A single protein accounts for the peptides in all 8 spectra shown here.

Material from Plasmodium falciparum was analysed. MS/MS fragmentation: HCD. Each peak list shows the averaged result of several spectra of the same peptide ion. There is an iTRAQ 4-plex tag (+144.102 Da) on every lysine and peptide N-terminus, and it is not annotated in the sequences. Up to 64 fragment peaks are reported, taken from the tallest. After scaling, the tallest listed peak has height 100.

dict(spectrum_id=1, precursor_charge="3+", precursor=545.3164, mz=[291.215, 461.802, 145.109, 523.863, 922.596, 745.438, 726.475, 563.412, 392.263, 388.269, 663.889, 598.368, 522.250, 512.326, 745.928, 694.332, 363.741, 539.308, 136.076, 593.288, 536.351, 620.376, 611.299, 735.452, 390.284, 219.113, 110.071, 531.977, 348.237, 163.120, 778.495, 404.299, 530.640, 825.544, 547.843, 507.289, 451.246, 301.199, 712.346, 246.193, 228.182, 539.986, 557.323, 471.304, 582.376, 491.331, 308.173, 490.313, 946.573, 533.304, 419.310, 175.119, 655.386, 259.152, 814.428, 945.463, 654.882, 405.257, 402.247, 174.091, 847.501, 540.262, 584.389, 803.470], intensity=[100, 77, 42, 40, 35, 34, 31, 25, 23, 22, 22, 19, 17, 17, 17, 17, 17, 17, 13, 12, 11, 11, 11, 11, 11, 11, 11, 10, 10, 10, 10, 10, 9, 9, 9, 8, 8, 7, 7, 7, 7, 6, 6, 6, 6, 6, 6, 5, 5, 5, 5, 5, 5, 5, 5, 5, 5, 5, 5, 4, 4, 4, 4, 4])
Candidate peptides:
1. YMTATPVYKK (prob. 99%)
Annotated peaks:
- 291.22: y1
- 461.80: y5^2
- 145.11: whole tag
- 922.60: y5
- 726.48: y3
- 563.41: y2
- 663.89: y9^2
- 598.37: y8^2
- 522.25: b3-H2O
- 512.33: y6^2
- 694.33: b5-H2O
- 363.74: y3^2
- 539.31: precursor-H2O^3
- 136.08: Imm-Y
- 593.29: b4-H2O
- 611.30: b4
- 825.54: y4
- 547.84: y7^2
- 712.35: b5
- 308.17: b1
- 655.39: y9-H2O^2 M+1
- 654.88: y9-H2O^2
- 540.26: b3

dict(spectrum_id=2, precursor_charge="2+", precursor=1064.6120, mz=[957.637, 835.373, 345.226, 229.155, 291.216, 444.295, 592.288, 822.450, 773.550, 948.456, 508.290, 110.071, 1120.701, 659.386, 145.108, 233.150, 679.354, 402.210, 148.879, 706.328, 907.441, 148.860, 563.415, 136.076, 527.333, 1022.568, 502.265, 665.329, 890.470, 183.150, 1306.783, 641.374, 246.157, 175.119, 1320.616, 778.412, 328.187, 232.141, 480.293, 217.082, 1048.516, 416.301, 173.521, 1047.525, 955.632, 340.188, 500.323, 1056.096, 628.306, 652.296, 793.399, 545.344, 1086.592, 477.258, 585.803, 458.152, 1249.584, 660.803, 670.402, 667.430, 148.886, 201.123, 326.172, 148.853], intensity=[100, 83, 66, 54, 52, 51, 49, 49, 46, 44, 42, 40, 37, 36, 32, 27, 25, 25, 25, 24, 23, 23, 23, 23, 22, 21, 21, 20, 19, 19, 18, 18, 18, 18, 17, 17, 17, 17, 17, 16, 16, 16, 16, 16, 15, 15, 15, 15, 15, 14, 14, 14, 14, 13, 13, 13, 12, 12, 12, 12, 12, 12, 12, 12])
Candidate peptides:
1. TVVTNYWYPSPIKK (prob. 99%)
Annotated peaks:
- 957.64: y6
- 345.23: b2
- 291.22: y1
- 444.30: b3
- 822.45: b6
- 773.55: y4
- 1120.70: y7
- 659.39: b5
- 145.11: whole tag
- 563.42: y2
- 136.08: Imm-Y
- 527.33: b4-H2O
- 1306.78: y8
- 641.37: b5-H2O
- 246.16: b1
- 416.30: a3
- 1056.10: precursor-NH3^2
- 545.34: b4
- 667.43: int PSPIK

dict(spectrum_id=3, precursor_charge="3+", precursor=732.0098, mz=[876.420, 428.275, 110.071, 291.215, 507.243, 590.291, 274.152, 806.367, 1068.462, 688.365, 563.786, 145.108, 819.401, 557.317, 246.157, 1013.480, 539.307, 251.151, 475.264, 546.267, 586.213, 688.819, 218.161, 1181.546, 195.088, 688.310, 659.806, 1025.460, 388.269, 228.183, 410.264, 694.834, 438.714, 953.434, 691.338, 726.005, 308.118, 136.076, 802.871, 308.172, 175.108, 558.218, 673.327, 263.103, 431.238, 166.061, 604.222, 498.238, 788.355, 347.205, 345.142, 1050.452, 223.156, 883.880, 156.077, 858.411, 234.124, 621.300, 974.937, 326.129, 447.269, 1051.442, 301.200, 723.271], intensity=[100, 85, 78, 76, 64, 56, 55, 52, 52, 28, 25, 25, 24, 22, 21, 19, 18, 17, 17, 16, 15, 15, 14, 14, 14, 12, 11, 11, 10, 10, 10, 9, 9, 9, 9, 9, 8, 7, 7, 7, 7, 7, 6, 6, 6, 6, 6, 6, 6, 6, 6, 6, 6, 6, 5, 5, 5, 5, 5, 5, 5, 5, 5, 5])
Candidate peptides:
1. TTQDTDFDLHGMMEHK (prob. 99%)
Annotated peaks:
- 876.42: y6
- 428.28: y2
- 110.07: Imm-H
- 291.22: y1
- 507.24: y7^2
- 590.29: b4
- 806.37: b6
- 1068.46: b8
- 563.79: y8^2
- 145.11: whole tag
- 819.40: y5
- 557.32: y3
- 246.16: b1
- 1013.48: y7
- 539.31: y3-H2O
- 251.15: int LH
- 475.26: b3
- 218.16: a1
- 1181.55: b9
- 195.09: int HG
- 659.81: b10^2
- 410.26: y2-H2O
- 694.83: y10^2
- 438.71: y6^2
- 953.43: b7
- 691.34: b5
- 726.01: precursor-H2O^3
- 802.87: y12^2
- 308.17: int LHG
- 673.33: b5-H2O
- 263.10: int DF
- 498.24: y7-H2O^2
- 788.36: b6-H2O
- 347.21: b2
- 345.14: int TQD
- 1050.45: b8-H2O
- 223.16: int LH-CO
- 883.88: b14^2
- 858.41: y6-H2O
- 621.30: y9^2
- 974.94: y15^2
- 326.13: int HGM
- 447.27: a3
- 1051.44: b8-NH3

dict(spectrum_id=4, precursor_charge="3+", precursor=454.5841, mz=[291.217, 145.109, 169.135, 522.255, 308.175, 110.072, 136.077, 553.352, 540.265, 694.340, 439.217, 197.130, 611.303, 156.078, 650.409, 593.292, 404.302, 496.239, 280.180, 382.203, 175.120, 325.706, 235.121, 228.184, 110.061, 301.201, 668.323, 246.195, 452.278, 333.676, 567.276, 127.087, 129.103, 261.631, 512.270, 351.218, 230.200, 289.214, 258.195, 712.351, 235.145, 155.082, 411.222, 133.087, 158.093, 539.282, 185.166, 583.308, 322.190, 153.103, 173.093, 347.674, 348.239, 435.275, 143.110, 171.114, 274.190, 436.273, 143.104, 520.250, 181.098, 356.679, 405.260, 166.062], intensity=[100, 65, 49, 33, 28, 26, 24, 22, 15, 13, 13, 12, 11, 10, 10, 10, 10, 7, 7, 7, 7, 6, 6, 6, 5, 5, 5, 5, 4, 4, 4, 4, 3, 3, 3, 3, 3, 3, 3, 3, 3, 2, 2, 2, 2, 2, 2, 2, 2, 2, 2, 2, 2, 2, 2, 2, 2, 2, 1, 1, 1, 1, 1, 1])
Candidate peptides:
1. YMTATPVYK (prob. 99%)
Annotated peaks:
- 291.22: y1
- 145.11: whole tag
- 169.14: int PV-CO
- 522.26: b3-H2O
- 308.18: b1
- 136.08: Imm-Y
- 553.35: y3
- 540.27: b3
- 694.34: b5-H2O
- 439.22: b2
- 197.13: int PV
- 611.30: b4
- 650.41: y4
- 593.29: b4-H2O
- 280.18: a1
- 325.71: y4^2
- 512.27: a3
- 712.35: b5
- 155.08: int TA-H2O
- 411.22: a2
- 583.31: a4
- 173.09: int TA
- 274.19: y1-NH3
- 436.27: y2-H2O

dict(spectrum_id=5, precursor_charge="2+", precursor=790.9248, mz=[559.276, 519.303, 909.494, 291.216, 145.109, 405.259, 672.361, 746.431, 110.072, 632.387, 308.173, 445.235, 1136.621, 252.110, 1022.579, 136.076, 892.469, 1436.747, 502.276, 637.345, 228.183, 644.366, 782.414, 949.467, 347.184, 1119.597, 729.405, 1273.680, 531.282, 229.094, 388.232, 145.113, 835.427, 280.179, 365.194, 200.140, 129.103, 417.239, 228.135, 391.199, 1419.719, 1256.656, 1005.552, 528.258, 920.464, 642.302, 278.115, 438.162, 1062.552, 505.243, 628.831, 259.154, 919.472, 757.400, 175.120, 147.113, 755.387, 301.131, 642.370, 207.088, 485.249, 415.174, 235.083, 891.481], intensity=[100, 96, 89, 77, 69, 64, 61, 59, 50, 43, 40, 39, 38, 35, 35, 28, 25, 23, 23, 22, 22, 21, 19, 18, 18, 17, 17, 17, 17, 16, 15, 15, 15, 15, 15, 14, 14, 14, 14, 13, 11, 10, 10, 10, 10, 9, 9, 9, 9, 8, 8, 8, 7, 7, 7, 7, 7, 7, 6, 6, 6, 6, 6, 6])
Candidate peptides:
1. YHNIYNINNK (prob. 99%)
Annotated peaks:
- 559.28: b3
- 519.30: y3
- 909.49: y6
- 291.22: y1
- 145.11: whole tag
- 405.26: y2
- 672.36: b4
- 746.43: y5
- 110.07: Imm-H
- 632.39: y4
- 308.17: b1
- 445.24: b2
- 1136.62: y8
- 252.11: int HN
- 1022.58: y7
- 136.08: Imm-Y
- 892.47: y6-NH3
- 502.28: y3-NH3
- 637.35: y9^2
- 644.37: a4
- 782.41: precursor-NH3^2
- 949.47: b6
- 1119.60: y8-NH3
- 729.41: y5-NH3
- 1273.68: y9
- 531.28: a3
- 229.09: int NN
- 388.23: y2-NH3
- 835.43: b5
- 280.18: a1
- 365.19: int HNI
- 200.14: int NI-CO
- 417.24: a2
- 228.14: int NI
- 391.20: int NIY
- 1256.66: y9-NH3
- 1005.55: y7-NH3
- 528.26: int HNIY
- 278.12: int YN
- 1062.55: b7
- 505.24: int NIYN
- 628.83: y9-NH3^2

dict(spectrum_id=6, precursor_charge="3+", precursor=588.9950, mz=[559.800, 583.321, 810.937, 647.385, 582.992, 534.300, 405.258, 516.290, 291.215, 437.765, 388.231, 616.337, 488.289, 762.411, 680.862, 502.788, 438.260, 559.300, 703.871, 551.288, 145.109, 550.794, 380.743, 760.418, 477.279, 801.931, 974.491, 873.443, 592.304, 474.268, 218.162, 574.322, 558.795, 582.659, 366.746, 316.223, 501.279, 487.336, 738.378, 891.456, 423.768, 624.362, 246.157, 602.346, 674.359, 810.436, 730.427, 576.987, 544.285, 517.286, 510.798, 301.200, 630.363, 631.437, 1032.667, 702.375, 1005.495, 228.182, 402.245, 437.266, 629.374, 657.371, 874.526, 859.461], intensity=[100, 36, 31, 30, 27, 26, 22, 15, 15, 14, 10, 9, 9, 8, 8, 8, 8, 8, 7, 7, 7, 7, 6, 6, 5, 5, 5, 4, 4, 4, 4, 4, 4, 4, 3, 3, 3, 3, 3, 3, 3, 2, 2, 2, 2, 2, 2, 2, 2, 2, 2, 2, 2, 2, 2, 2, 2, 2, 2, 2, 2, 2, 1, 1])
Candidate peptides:
1. TIKENEDIENK (prob. 99%)
Annotated peaks:
- 559.80: b7^2
- 583.32: precursor-NH3^3
- 647.39: y4
- 582.99: precursor-H2O^3
- 534.30: y3
- 405.26: y2
- 516.29: y3-H2O
- 291.22: y1
- 437.77: b5^2
- 388.23: y2-NH3
- 616.34: b8^2
- 762.41: y5
- 680.86: b9^2
- 438.26: b5^2 M+1
- 703.87: y9^2
- 551.29: b7-NH3^2
- 145.11: whole tag
- 550.79: b7-H2O^2
- 380.74: b4^2
- 760.42: y10^2
- 873.44: y6-H2O
- 218.16: a1
- 316.22: b3^2
- 891.46: y6
- 246.16: b1
- 517.29: y3-H2O M+1
- 630.36: y4-NH3
- 631.44: b3
- 1005.50: y7
- 402.25: int KE
- 629.37: y4-H2O
- 874.53: b5

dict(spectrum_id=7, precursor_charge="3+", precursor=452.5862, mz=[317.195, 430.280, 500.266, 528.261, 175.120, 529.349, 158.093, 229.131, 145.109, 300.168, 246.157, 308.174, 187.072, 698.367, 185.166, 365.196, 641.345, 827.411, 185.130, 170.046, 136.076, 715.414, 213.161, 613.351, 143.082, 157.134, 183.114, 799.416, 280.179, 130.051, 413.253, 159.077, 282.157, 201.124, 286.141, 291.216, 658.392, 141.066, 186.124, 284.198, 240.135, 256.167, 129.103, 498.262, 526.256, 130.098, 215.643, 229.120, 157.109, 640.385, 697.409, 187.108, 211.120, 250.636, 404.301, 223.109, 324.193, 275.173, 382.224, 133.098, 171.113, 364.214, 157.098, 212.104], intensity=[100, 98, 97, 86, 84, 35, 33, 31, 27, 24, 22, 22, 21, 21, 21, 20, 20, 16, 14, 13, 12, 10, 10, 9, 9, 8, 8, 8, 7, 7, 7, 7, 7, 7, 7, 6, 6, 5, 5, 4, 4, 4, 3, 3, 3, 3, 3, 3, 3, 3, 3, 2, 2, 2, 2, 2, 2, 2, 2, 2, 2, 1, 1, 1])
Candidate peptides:
1. YGYLGEVIAAR (prob. 99%)
Annotated peaks:
- 317.20: y3
- 430.28: y4
- 500.27: a3
- 528.26: b3
- 175.12: y1
- 529.35: y5
- 158.09: y1-NH3
- 229.13: y2-NH3
- 145.11: whole tag
- 300.17: y3-NH3
- 246.16: y2
- 308.17: b1
- 187.07: int GE
- 698.37: b5
- 185.17: int VI-CO
- 365.20: b2
- 641.35: b4
- 827.41: b6
- 185.13: int IA
- 136.08: Imm-Y
- 715.41: y7
- 213.16: int VI
- 613.35: a4
- 143.08: int AA
- 157.13: int IA-CO
- 799.42: a6
- 280.18: a1
- 413.25: y4-NH3
- 159.08: int GE-CO
- 201.12: int EV-CO
- 286.14: int GEV
- 658.39: y6
- 284.20: int VIA
- 256.17: int IAA
- 215.64: y4^2
- 229.12: int EV
- 157.11: y1-H2O
- 640.39: y6-H2O
- 697.41: y7-H2O
- 171.11: int LG

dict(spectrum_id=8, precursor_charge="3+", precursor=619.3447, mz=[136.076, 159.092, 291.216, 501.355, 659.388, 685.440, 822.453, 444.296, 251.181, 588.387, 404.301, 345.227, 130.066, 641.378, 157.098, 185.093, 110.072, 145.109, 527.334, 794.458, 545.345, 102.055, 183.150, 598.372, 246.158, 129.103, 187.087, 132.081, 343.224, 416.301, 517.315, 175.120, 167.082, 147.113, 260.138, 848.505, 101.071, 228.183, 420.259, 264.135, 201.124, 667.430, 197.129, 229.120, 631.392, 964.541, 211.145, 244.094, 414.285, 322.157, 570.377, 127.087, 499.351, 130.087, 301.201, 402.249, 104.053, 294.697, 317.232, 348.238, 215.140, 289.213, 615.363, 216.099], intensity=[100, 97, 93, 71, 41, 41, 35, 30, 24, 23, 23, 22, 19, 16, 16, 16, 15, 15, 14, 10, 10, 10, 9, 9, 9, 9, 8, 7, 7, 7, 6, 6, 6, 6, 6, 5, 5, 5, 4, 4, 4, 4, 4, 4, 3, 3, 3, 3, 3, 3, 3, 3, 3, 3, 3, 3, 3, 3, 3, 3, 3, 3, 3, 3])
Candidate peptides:
1. TVVTNYWYPSPIK (prob. 99%)
Annotated peaks:
- 136.08: Imm-Y
- 159.09: Imm-W
- 291.22: y1
- 501.36: y3
- 659.39: b5
- 685.44: y5
- 822.45: b6
- 444.30: b3
- 251.18: y3^2
- 588.39: y4
- 404.30: y2
- 345.23: b2
- 641.38: b5-H2O
- 157.10: int PS-CO
- 185.09: int PS
- 145.11: whole tag
- 527.33: b4-H2O
- 794.46: a6
- 545.35: b4
- 183.15: int PI-CO
- 246.16: b1
- 343.22: y5^2
- 416.30: a3
- 167.08: int PS-H2O
- 848.51: y6
- 201.12: int VT
- 667.43: y5-H2O
- 631.39: a5
- 211.15: int PI
- 570.38: y4-H2O
- 294.70: y4^2
- 317.23: a2
- 216.10: int TN

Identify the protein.
Cytoadherence-linked asexual protein 3.1 (CLAG3.1, O77310).

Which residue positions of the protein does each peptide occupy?
TIKENEDIENK (222-232), TTQDTDFDLHGMMEHK (381-396), TVVTNYWYPSPIK (639-651), TVVTNYWYPSPIKK (639-652), YHNIYNINNK (794-803), YMTATPVYK (833-841), YMTATPVYKK (833-842), YGYLGEVIAAR (1279-1289).

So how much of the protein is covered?
Together they cover 72 out of 1417 residues (5%).